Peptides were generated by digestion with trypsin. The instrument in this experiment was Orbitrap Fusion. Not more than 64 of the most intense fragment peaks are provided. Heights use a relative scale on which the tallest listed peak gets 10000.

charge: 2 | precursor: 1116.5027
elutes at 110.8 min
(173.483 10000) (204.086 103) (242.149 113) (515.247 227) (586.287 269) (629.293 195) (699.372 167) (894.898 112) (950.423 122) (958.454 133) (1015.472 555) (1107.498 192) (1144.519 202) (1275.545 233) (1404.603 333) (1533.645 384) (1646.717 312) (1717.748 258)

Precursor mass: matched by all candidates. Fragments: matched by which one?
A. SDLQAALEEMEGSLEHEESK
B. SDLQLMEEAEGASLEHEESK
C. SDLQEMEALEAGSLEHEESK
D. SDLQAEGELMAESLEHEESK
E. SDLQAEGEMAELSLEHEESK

SDLQAALEEMEGSLEHEESK, labeled A.

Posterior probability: 99%
Peak assignments:
- 515.25: b5
- 586.29: b6
- 629.29: y5
- 699.37: b7
- 894.90: y16^2
- 950.42: y17-NH3^2
- 958.45: y8
- 1015.47: y9
- 1107.50: prec-H2O^2
- 1144.52: y10
- 1275.55: y11
- 1404.60: y12
- 1533.65: y13
- 1646.72: y14
- 1717.75: y15